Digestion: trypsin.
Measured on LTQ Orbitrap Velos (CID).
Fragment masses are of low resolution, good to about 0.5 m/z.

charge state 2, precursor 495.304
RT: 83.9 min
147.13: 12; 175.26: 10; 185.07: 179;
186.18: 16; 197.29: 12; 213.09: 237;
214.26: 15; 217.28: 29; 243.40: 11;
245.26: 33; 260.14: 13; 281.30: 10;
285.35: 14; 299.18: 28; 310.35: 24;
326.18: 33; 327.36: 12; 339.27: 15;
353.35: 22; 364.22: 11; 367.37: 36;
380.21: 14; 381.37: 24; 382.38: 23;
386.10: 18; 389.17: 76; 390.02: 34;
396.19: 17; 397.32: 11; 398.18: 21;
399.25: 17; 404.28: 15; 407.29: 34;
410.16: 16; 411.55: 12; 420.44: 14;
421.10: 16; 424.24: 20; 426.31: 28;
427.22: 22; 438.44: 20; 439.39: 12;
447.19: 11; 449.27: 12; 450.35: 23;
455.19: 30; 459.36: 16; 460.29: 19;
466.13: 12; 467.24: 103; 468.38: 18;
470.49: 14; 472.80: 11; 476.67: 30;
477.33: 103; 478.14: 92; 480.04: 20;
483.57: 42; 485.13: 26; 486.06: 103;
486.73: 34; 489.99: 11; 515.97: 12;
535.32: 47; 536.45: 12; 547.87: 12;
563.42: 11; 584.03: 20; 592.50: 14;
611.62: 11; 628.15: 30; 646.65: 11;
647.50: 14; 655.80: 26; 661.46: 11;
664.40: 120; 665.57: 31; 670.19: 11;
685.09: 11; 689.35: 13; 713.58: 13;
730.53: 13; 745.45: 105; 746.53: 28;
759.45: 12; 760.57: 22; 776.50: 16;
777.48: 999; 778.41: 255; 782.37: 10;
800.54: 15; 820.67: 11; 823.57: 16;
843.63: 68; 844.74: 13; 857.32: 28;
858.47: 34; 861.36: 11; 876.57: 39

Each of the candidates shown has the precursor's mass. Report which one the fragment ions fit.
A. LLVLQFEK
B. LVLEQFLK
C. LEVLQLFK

Choose B, LVLEQFLK. b and y ions matched to peaks: 8 for A, 14 for B and 8 for C.

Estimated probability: 0.99
Peaks accounted for: 777.48 [y6], 778.41 [y6 13C], 213.09 [b2], 185.07 [a2], 664.40 [y5], 486.06 [parent-H2O(2+)], 843.63 [b7], 535.32 [y4], 876.57 [y7], 407.29 [y3], 858.47 [y7-H2O], 326.18 [b3], 665.57 [y5 13C], 455.19 [b4], 844.74 [b7 13C], 536.45 [y4 13C]